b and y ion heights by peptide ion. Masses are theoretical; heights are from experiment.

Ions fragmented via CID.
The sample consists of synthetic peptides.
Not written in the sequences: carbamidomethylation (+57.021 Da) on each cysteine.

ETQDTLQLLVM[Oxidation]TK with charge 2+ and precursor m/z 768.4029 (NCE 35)
[231.098, 1] [b2]
[248.160, 8] [y2]
[359.156, 4] [b3]
[395.196, 76] [y3]
[474.183, 5] [b4]
[481.291, 1] [y8^2+]
[494.264, 100] [y4]
[575.231, 9] [b5]
[589.328, 2] [y10^2+]
[607.348, 75] [y5]
[653.358, 34] [y11^2+]
[688.315, 20] [b6]
[703.882, 50] [y12^2+]
[720.432, 50] [y6]
[816.373, 12] [b7]
[848.491, 62] [y7]
[929.457, 25] [b8]
[961.575, 40] [y8]
[1042.542, 43] [b9]
[1062.623, 19] [y9]
[1141.610, 40] [b10]
[1177.650, 20] [y10]
[1288.645, 15] [b11]
[1305.708, 3] [y11]
[1389.693, 14] [b12]
[1406.756, 1] [y12]

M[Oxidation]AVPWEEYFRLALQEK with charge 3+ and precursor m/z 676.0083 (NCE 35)
[219.080, 3] [b2]
[259.153, 1] [y4^2+]
[276.155, 1] [y2]
[318.148, 9] [b3]
[404.214, 1] [y3]
[415.201, 1] [b4]
[429.264, 1] [y7^2+]
[517.298, 1] [y4]
[584.330, 1] [y9^2+]
[588.335, 1] [y5]
[601.280, 1] [b5]
[648.851, 2] [y10^2+]
[663.303, 1] [b10^2+]
[701.419, 1] [y6]
[713.372, 1] [y11^2+]
[730.323, 1] [b6]
[755.363, 1] [b12^2+]
[806.412, 1] [y12^2+]
[811.905, 1] [b13^2+]
[854.938, 100] [y13^2+]
[859.365, 1] [b7]
[875.935, 1] [b14^2+]
[904.473, 11] [y14^2+]
[939.991, 2] [y15^2+]
[940.456, 2] [b15^2+]
[1004.589, 1] [y8]
[1022.429, 1] [b8]
[1167.652, 1] [y9]
[1169.497, 1] [b9]
[1296.695, 1] [y10]

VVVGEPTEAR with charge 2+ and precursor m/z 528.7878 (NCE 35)
[175.119, 1] [y1]
[199.144, 32] [b2]
[246.156, 4] [y2]
[287.153, 1] [y5^2+]
[298.213, 14] [b3]
[351.674, 1] [y6^2+]
[355.234, 5] [b4]
[375.199, 1] [y3]
[380.185, 1] [y7^2+]
[429.719, 81] [y8^2+]
[476.246, 1] [y4]
[479.254, 5] [y9^2+]
[484.277, 38] [b5]
[573.299, 70] [y5]
[581.329, 1] [b6]
[682.377, 1] [b7]
[702.342, 13] [y6]
[759.363, 61] [y7]
[811.420, 3] [b8]
[858.432, 100] [y8]
[882.457, 1] [b9]
[957.500, 1] [y9]

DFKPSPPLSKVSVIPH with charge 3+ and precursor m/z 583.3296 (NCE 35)
[156.077, 1] [y1]
[196.102, 1] [b3^2+]
[233.145, 1] [y4^2+]
[253.130, 19] [y2]
[263.103, 2] [b2]
[288.145, 1] [b5^2+]
[326.195, 2] [y6^2+]
[336.671, 1] [b6^2+]
[366.214, 4] [y3]
[385.198, 3] [b7^2+]
[390.242, 1] [y7^2+]
[391.198, 4] [b3]
[465.282, 4] [y4]
[485.256, 4] [b9^2+]
[488.250, 2] [b4]
[490.300, 6] [y9^2+]
[549.303, 5] [b10^2+]
[552.314, 22] [y5]
[575.282, 9] [b5]
[587.353, 24] [y11^2+]
[598.837, 4] [b11^2+]
[630.869, 4] [y12^2+]
[642.353, 4] [b12^2+]
[651.382, 11] [y6]
[672.335, 4] [b6]
[679.396, 100] [y13^2+]
[691.888, 10] [b13^2+]
[743.443, 8] [y14^2+]
[748.430, 24] [b14^2+]
[769.388, 3] [b7]
[779.477, 3] [y7]
[796.956, 7] [b15^2+]
[866.509, 3] [y8]
[882.472, 5] [b8]
[969.504, 4] [b9]
[979.594, 1] [y9]
[1076.646, 1] [y10]
[1097.599, 2] [b10]
[1173.699, 1] [y11]
[1196.667, 1] [b11]
[1260.731, 1] [y12]
[1283.699, 1] [b12]
[1357.784, 1] [y13]
[1382.768, 1] [b13]
[1495.852, 1] [b14]

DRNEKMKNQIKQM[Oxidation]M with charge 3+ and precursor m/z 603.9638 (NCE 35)
[258.114, 4] [b4^2+]
[272.135, 8] [b2]
[277.127, 2] [y4^2+]
[297.094, 26] [y2]
[386.178, 6] [b3]
[387.682, 11] [b6^2+]
[425.152, 13] [y3]
[451.729, 93] [b7^2+]
[454.720, 4] [y7^2+]
[508.751, 26] [b8^2+]
[515.221, 39] [b4]
[518.768, 33] [y8^2+]
[553.247, 68] [y4]
[572.780, 65] [b9^2+]
[584.288, 99] [y9^2+]
[629.322, 77] [b10^2+]
[643.316, 32] [b5]
[648.335, 42] [y10^2+]
[666.331, 43] [y5]
[693.370, 94] [b11^2+]
[712.857, 19] [y11^2+]
[757.399, 100] [b12^2+]
[769.878, 25] [y12^2+]
[774.356, 67] [b6]
[794.390, 22] [y6]
[830.917, 30] [b13^2+]
[902.451, 19] [b7]
[908.433, 61] [y7]
[1016.494, 3] [b8]
[1036.528, 6] [y8]
[1144.553, 1] [b9]
[1167.568, 1] [y9]
[1257.637, 1] [b10]
[1385.732, 1] [b11]

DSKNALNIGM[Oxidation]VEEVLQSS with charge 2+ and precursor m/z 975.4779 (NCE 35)
[321.140, 9] [y3]
[331.161, 2] [b3]
[434.225, 15] [y4]
[445.204, 5] [b4]
[457.241, 1] [b9^2+]
[516.241, 9] [b5]
[533.293, 7] [y5]
[580.292, 2] [b11^2+]
[629.325, 38] [b6]
[662.336, 14] [y6]
[709.335, 14] [b13^2+]
[743.368, 26] [b7]
[758.869, 21] [b14^2+]
[791.378, 19] [y7]
[815.411, 36] [b15^2+]
[856.452, 89] [b8]
[874.448, 13] [y16^2+]
[879.441, 95] [b16^2+]
[890.447, 20] [y8]
[913.474, 25] [b9]
[917.964, 11] [y17^2+]
[922.957, 100] [b17^2+]
[1037.482, 7] [y9]
[1060.509, 23] [b10]
[1094.503, 65] [y10]
[1159.578, 34] [b11]
[1207.588, 28] [y11]
[1288.620, 23] [b12]
[1321.630, 47] [y12]
[1417.663, 17] [b13]
[1434.714, 12] [y13]
[1505.752, 4] [y14]
[1516.731, 42] [b14]
[1619.795, 3] [y15]
[1629.815, 39] [b15]
[1747.890, 1] [y16]
[1757.874, 1] [b16]
[1834.922, 1] [y17]

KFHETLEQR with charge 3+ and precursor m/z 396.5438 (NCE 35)
[152.092, 1] [y2^2+]
[175.119, 6] [y1]
[207.118, 5] [b3^2+]
[216.614, 3] [y3^2+]
[271.640, 11] [b4^2+]
[273.156, 17] [y4^2+]
[276.171, 3] [b2]
[303.178, 46] [y2]
[322.164, 41] [b5^2+]
[323.680, 9] [y5^2+]
[378.706, 51] [b6^2+]
[388.201, 7] [y6^2+]
[413.230, 21] [b3]
[432.220, 100] [y3]
[443.227, 31] [b7^2+]
[456.730, 7] [y7^2+]
[507.256, 4] [b8^2+]
[530.265, 60] [y8^2+]
[542.272, 5] [b4]
[545.304, 63] [y4]
[643.320, 6] [b5]
[646.352, 21] [y5]
[756.404, 2] [b6]
[775.394, 4] [y6]
[885.446, 1] [b7]
[912.453, 1] [y7]

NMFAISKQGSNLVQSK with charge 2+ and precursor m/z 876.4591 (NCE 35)
[246.091, 1] [b2]
[362.203, 11] [y3]
[393.159, 31] [b3]
[460.737, 1] [b8^2+]
[461.272, 13] [y4]
[464.196, 27] [b4]
[489.247, 1] [b9^2+]
[544.807, 1] [y10^2+]
[574.356, 6] [y5]
[577.280, 13] [b5]
[588.323, 5] [y11^2+]
[589.785, 2] [b11^2+]
[644.865, 7] [y12^2+]
[646.327, 9] [b12^2+]
[664.312, 7] [b6]
[680.383, 8] [y13^2+]
[688.399, 8] [y6]
[695.861, 1] [b13^2+]
[753.917, 37] [y14^2+]
[759.890, 1] [b14^2+]
[775.431, 10] [y7]
[792.407, 4] [b7]
[803.406, 4] [b15^2+]
[819.438, 10] [y15^2+]
[832.452, 51] [y8]
[920.466, 18] [b8]
[960.511, 37] [y9]
[977.487, 5] [b9]
[1064.519, 3] [b10]
[1088.606, 30] [y10]
[1175.638, 100] [y11]
[1178.562, 6] [b11]
[1288.722, 28] [y12]
[1291.646, 8] [b12]
[1359.759, 19] [y13]
[1390.715, 26] [b13]
[1506.828, 5] [y14]
[1518.773, 10] [b14]
[1605.805, 2] [b15]
[1637.868, 1] [y15]

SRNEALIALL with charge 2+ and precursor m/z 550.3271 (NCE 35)
[244.140, 1] [b2]
[245.186, 7] [y2]
[316.223, 6] [y3]
[336.177, 1] [b6^2+]
[358.183, 1] [b3]
[392.719, 1] [b7^2+]
[428.238, 34] [b8^2+]
[429.307, 5] [y4]
[484.780, 100] [b9^2+]
[487.226, 1] [b4]
[506.811, 1] [y9^2+]
[558.263, 1] [b5]
[613.428, 1] [y6]
[671.347, 7] [b6]
[742.471, 2] [y7]
[784.431, 19] [b7]
[855.468, 32] [b8]
[856.514, 11] [y8]
[968.552, 4] [b9]